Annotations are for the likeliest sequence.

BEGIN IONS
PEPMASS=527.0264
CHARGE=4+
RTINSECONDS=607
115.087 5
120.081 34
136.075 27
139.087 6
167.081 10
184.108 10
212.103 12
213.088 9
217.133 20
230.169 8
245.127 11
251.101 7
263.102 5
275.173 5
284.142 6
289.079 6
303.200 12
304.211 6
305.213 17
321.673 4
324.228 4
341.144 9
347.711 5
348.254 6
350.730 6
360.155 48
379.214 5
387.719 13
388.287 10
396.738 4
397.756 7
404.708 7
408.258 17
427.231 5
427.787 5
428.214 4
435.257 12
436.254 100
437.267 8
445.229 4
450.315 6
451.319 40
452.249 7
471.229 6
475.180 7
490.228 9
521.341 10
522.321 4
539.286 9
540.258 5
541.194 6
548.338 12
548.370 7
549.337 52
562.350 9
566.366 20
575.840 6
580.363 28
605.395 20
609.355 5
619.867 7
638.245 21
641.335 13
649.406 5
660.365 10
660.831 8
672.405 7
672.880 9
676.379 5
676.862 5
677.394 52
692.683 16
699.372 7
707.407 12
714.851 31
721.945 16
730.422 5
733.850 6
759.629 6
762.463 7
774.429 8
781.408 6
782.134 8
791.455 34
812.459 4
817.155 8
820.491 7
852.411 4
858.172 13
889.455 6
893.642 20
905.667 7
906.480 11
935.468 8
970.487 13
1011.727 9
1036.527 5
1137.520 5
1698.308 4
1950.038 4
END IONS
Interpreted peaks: 120.08 -> immonium F | 136.08 -> immonium Y | 184.11 -> int PN-CO | 212.10 -> int PN | 213.09 -> int DP | 217.13 -> int PF-CO | 245.13 -> int PF | 263.10 -> int FD | 305.21 -> tag ion | 341.14 -> int PNE | 347.71 -> y3++ | 360.16 -> int PFD | 387.72 -> y4-NH3++ | 408.26 -> a1+ | 436.25 -> b1+ | 445.23 -> y5-NH3++ | 451.32 -> y1+ | 521.34 -> a2+ | 541.19 -> int FDYD | 549.34 -> b2+ | 562.35 -> y2-H2O+ | 580.36 -> y2+ | 638.25 -> int PFDYD | 649.41 -> a3+ | 660.37 -> b3-NH3+ | 677.39 -> b3+ | 714.85 -> y9++ | 774.43 -> y4-NH3+ | 791.46 -> y4+ | 889.46 -> y5-NH3+ | 906.48 -> y5+
Best candidate: (tmtpro)-MLQPFDYDPNEK(tmtpro)
Match probability: 99%
Elemental formula: C83[13C]14H147N17[15N]4O28S | Monoisotopic mass: 2104.0796 Da | Share of listed intensity explained: 55% | Bond coverage: 8 of 11

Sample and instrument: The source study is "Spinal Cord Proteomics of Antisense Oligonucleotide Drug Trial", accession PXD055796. The sample under study is from Homo sapiens. The sample: run type: fraction series; material: spinal cord tissue; extract: high-pH reversed-phase peptide fraction; fraction: 86. The protease used was trypsin. Instrument used: Orbitrap Astral. Fragmentation used: HCD.